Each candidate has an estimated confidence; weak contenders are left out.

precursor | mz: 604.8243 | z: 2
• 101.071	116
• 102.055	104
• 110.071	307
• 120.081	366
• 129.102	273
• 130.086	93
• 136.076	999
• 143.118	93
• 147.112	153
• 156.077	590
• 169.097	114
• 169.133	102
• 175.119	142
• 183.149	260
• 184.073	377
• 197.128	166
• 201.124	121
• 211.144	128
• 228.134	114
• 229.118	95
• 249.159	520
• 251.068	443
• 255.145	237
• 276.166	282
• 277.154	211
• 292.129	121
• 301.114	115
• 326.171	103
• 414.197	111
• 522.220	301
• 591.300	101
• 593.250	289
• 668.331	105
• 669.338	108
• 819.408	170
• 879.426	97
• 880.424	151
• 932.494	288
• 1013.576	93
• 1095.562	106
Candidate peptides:
  IYLDISDEIK (confident)
Molecular formula: C55H89N11O19 | Precursor error: +0.4 ppm | Matched intensity: 35% | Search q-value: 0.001 | Organism: Chlorella vulgaris | Order not shown by the fragments: D4-I5, S6-I9
Fragment matches:
147.112  y1
591.300  y5
819.408  y7
932.494  y8
1095.562  y9
277.154  b2
129.102  y1-H2O
130.086  y1-NH3
249.159  a2
102.055  immonium E
136.076  immonium Y

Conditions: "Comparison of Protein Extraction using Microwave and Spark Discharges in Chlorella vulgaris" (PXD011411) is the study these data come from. The sample was sourced from Chlorella vulgaris. Sample details: material: whole cells; treatment: spark discharge; extract: pellet; time: directly processed. Digestion: trypsin. Note that the data were acquired on Q Exactive with HCD fragmentation.